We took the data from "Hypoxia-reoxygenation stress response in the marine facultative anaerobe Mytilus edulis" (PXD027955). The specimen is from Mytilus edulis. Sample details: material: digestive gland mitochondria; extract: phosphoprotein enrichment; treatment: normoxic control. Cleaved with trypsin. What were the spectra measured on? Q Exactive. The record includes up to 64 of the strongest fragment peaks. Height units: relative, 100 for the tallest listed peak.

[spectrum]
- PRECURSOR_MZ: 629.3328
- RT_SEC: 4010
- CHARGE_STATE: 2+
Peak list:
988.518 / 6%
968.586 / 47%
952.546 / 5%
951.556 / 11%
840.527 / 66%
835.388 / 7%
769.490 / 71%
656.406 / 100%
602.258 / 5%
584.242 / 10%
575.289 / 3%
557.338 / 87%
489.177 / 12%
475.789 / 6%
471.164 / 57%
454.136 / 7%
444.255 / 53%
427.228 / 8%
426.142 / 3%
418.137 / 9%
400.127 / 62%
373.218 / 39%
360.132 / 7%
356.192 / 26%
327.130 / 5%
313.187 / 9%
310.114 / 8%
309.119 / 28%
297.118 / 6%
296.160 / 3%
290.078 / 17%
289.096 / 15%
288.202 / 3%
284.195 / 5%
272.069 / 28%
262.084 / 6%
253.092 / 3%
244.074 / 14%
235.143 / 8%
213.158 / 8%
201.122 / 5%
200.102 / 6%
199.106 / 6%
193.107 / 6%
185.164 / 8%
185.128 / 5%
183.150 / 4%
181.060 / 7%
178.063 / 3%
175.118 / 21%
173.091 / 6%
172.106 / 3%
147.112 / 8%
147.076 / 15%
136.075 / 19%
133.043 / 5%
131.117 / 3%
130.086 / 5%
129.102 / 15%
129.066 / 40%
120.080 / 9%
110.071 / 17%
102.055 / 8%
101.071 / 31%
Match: EC(cam)QALVLAPTR
Conf.: 99%
Formula: C53H92N16O17S | Calculated monoisotopic mass: 1256.6547 Da | Error: -2.9 ppm | Matched intensity: 76% | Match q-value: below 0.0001 | Protein's organism: Mytilus edulis
Matched peaks: 101.071: immonium Q; 102.055: a1; 133.043: immonium C(cam); 172.106: int QA-CO; 175.118: y1; 185.128: int AL; 185.164: int LV-CO; 199.106: int PT; 200.102: int QA; 213.158: int LV; 262.084: a2; 272.069: b2-H2O; 284.195: int ALV; 289.096: int C(cam)Q; 290.078: b2; 313.187: int QAL; 356.192: y3-NH3; 360.132: int C(cam)QA; 373.218: y3; 400.127: b3-H2O; 418.137: b3; 427.228: y4-NH3; 444.255: y4; 471.164: b4-H2O; 475.789: y9-H2O++; 489.177: b4; 557.338: y5; 584.242: b5-H2O; 602.258: b5; 656.406: y6; 769.490: y7; 840.527: y8; 951.556: y9-NH3; 968.586: y9